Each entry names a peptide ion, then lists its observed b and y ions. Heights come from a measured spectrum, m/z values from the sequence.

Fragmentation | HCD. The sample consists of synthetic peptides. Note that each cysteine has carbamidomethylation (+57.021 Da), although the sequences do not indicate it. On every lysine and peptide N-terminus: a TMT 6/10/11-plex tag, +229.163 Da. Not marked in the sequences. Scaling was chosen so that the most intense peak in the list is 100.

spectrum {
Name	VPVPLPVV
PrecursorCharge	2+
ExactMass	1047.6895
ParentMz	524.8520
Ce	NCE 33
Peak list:
- 217.1547 / 5% y2
- 314.2074 / 51% y3
- 329.2386 / 34% b1
- 426.2914 / 5% b2
- 524.3442 / 4% y5
- 525.3598 / 76% b3
- 622.4125 / 3% b4
- 735.4966 / 100% b5
- 931.6178 / 1% b7
}

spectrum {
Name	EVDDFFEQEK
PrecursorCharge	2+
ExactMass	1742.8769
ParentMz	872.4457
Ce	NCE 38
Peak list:
- 359.2128 / 85% b1
- 376.2757 / 66% y1
- 458.2812 / 26% b2
- 505.3183 / 30% y2
- 573.3082 / 63% b3
- 633.3769 / 34% y3
- 688.3351 / 100% b4
- 762.4195 / 20% y4
- 835.4035 / 29% b5
- 909.4879 / 15% y5
- 982.4719 / 18% b6
- 1056.5563 / 24% y6
- 1111.5145 / 16% b7
- 1171.5833 / 12% y7
- 1239.5731 / 8% b8
- 1286.6102 / 7% y8
- 1368.6157 / 6% b9
- 1385.6786 / 7% y9
}

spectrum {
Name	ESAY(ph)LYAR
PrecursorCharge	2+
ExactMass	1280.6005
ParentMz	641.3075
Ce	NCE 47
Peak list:
- 175.1190 / 100% y1
- 246.1561 / 33% y2
- 359.2128 / 36% b1
- 409.2194 / 14% y3
- 446.2448 / 30% b2
- 517.2819 / 85% b3
- 522.3035 / 8% y4
- 760.3116 / 52% b4
- 836.3702 / 2% y6
- 873.3957 / 9% b5
- 923.4023 / 7% y7
- 1036.4590 / 1% b6
}

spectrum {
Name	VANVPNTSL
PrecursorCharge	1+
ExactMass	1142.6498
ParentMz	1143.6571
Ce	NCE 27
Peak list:
- 329.2386 / 11% b1
- 400.2757 / 9% b2
- 514.3187 / 34% b3
- 531.2773 / 17% y5
- 613.3871 / 100% b4
- 630.3457 / 3% y6
- 815.4258 / 2% y8
- 824.4828 / 3% b6
- 925.5305 / 3% b7
- 1012.5625 / 2% b8
}

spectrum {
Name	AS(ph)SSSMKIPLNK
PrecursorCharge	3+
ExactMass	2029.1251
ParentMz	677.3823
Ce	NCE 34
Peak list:
- 301.2073 / 20% b1
- 350.7314 / 6% y4^2
- 376.2757 / 25% y1
- 468.2057 / 5% b2
- 490.3187 / 19% y2
- 555.2377 / 1% b3
- 585.9023 / 7% y6^2
- 609.3037 / 24% b7^2
- 665.8458 / 26% b8^2
- 694.9386 / 6% y8^2
- 700.4555 / 100% y4
- 738.4547 / 4% y9^2
- 770.9142 / 2% b10^2
- 781.9706 / 16% y10^2
- 813.5396 / 8% y5
- 827.9356 / 1% b11^2
}

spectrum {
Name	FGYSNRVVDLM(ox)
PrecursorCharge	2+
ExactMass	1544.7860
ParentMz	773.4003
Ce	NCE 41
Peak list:
- 166.0532 / 11% y1
- 279.1373 / 3% y2
- 377.2386 / 15% b1
- 434.2601 / 16% b2
- 477.7534 / 28% b6^2
- 527.2876 / 5% b7^2
- 576.8218 / 8% b8^2
- 597.3234 / 33% b3
- 634.3353 / 100% b9^2
- 684.3555 / 19% b4
- 690.8773 / 3% b10^2
- 748.4022 / 2% y6
- 798.3984 / 15% b5
- 954.4995 / 2% b6
- 1112.5405 / 12% y9
- 1152.6364 / 1% b8
- 1267.6632 / 2% b9
}

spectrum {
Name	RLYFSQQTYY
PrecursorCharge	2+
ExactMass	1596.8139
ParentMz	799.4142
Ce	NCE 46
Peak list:
- 182.0812 / 37% y1
- 345.1445 / 19% y2
- 386.2713 / 100% b1
- 448.7632 / 47% b5^2
- 499.3554 / 16% b2
- 512.7925 / 64% b6^2
- 576.8218 / 22% b7^2
- 662.4187 / 45% b3
- 809.4871 / 35% b4
- 896.5192 / 93% b5
- 1024.5778 / 63% b6
- 1152.6364 / 9% b7
}

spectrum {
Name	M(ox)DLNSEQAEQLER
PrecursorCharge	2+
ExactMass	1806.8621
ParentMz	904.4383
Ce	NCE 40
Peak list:
- 175.1190 / 100% y1
- 304.1616 / 11% y2
- 377.2056 / 4% b1
- 417.2456 / 13% y3
- 492.2325 / 10% b2
- 545.3042 / 44% y4
- 605.3166 / 4% b3
- 674.3468 / 10% y5
- 719.3596 / 8% b4
- 745.3839 / 16% y6
- 806.3916 / 5% b5
- 873.4424 / 30% y7
- 935.4341 / 7% b6
- 1002.4850 / 15% y8
- 1063.4928 / 3% b7
- 1089.5171 / 20% y9
- 1134.5299 / 2% b8
- 1203.5601 / 20% y10
- 1263.5724 / 2% b9
- 1316.6440 / 52% y11
- 1431.6710 / 23% y12
}

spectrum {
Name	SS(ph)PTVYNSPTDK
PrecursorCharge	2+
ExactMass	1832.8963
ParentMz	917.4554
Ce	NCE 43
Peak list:
- 317.2022 / 41% b1
- 376.2757 / 100% y1
- 484.2006 / 5% b2
- 491.3027 / 16% y2
- 592.3503 / 6% y3
- 689.4031 / 37% y4
- 776.4351 / 15% y5
- 890.4781 / 7% y6
- 1053.5414 / 5% y7
- 1350.7102 / 2% y10
}